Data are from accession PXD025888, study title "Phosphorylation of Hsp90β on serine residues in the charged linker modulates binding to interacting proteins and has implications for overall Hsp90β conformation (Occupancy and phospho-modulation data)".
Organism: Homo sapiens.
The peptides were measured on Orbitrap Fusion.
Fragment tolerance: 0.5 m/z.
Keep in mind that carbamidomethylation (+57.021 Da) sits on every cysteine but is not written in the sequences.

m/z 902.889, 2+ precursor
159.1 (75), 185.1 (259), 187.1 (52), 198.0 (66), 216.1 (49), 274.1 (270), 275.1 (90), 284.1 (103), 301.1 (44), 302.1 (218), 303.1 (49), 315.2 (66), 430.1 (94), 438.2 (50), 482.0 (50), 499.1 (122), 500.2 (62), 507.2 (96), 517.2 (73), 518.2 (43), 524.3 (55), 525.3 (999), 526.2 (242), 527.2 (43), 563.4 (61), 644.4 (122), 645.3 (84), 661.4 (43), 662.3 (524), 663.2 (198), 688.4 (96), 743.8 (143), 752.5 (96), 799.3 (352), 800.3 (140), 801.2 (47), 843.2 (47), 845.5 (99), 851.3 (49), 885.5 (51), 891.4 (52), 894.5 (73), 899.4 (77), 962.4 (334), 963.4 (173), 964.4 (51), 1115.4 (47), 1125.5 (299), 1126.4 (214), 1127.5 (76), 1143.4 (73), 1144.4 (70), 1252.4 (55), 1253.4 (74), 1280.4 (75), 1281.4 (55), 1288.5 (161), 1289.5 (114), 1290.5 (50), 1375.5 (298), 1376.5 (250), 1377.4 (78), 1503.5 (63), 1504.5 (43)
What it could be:
- DWQSYYYHHPQDR(+10.01) (confidence 0.99)
PTMs: a heavy SILAC label on R13
Formula: C76[13C]6H103N19[15N]4O24
Bond coverage: 10 of 12
Species: Homo sapiens
Neutral mass: 1803.763 Da
Order taken from the database: P10-D12
Peak assignments: y1 185.1 | y4 525.3 | y5 662.3 | y6 799.3 | y7 962.4 | y8 1125.5 | y9 1288.5 | y10 1375.5 | y10^2 688.4 | y11 1503.5 | y11^2 752.5 | y12^2 845.5 | b2 302.1 | b3 430.1 | b4 517.2 | b6 843.2 | b8 1143.4 | b9 1280.4 | y4-H2O 507.2 | y5-H2O 644.4 | b2-H2O 284.1 | b4-H2O 499.1 | a2 274.1 | a8 1115.4 | a9 1252.4 | immonium W 159.1 | y4 isotope 526.2 | y6 isotope 800.3 | y7 isotope 963.4 | b9 isotope 1281.4 | y9 isotope 1289.5 | y10 isotope 1376.5 | y11 isotope 1504.5